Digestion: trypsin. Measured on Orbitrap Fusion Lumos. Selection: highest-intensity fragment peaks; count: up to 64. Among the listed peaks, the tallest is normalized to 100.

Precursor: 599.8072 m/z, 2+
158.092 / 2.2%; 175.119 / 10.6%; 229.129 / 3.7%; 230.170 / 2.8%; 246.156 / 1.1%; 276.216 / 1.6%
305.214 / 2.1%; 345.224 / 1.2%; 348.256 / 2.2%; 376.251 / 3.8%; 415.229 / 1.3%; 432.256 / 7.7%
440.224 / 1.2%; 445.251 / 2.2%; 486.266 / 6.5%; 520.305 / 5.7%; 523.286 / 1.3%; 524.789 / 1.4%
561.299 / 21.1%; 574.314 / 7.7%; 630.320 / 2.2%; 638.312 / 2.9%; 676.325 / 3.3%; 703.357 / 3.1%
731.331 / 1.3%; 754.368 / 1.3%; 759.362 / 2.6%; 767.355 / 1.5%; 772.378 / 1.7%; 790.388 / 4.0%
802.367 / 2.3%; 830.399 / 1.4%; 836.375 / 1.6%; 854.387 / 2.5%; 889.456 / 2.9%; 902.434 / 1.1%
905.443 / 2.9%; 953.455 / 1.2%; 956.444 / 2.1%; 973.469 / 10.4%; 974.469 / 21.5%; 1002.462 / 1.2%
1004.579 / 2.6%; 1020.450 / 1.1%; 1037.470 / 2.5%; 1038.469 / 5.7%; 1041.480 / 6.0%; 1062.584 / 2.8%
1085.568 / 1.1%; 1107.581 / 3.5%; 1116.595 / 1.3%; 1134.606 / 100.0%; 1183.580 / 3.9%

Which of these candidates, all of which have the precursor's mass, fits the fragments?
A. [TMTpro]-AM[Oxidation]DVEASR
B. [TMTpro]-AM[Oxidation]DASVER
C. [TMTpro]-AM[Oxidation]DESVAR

Option C, [TMTpro]-AM[Oxidation]DESVAR. The number of matched b and y ions is 6 for A, 6 for B and 12 for C.

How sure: 99%
Assigned peaks:
561.30 → y5
175.12 → y1
574.31 → b3-CH4SO
432.26 → y4
790.39 → b5-CH4SO
376.25 → b1
229.13 → y2-NH3
676.33 → y6
703.36 → b4-CH4SO
638.31 → b3
889.46 → b6-CH4SO
759.36 → y7-CH4SO
854.39 → b5
158.09 → y1-NH3
348.26 → a1
305.21 → cleaved tag
836.38 → b5-H2O
767.36 → b4
415.23 → y4-NH3
523.29 → b2
345.22 → y3
953.46 → b6
246.16 → y2